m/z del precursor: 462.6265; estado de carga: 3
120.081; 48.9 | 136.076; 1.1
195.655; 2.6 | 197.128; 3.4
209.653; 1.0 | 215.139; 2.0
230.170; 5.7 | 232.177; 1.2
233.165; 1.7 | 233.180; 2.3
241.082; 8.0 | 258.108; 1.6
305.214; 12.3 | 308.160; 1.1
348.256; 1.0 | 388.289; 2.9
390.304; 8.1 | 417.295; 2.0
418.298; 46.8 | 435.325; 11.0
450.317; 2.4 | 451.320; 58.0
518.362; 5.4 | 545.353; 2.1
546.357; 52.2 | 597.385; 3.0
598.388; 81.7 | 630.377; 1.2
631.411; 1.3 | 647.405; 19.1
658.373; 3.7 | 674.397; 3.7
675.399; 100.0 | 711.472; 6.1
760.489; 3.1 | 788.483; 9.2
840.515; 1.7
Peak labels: 451.320 is y1 +K(tmtpro), 598.388 is y2 +F, 711.472 is y3 +L, 840.515 is y4 +E, 418.298 is b1 +(tmtpro)-L, 546.357 is b3 +AG, 675.399 is b4 +E, 788.483 is b5 +L, 390.304 is a1, 518.362 is a3, 647.405 is a4, 760.489 is a5, 258.108 is internal AGE, 120.081 is immonium F, 305.214 is intact tag
ID: (tmtpro)-LAGELFK(tmtpro)
Match confidence: 45%
Runners-up: (tmtpro)-LAGEFLK(tmtpro) (30%); none of these (25%)
The order of two neighbouring residues is in doubt.
Neutral mass: 1384.858 Da

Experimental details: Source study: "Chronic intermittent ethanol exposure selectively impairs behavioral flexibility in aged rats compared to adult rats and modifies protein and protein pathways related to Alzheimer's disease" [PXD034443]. The sample originates from Rattus norvegicus. Recorded for this sample: material: hippocampus; time: young adult (8 weeks old at start); tmt mix: ethanol gavage and water gavage rats; fraction: 13. Digest: trypsin. Spectra were acquired on Q Exactive HF.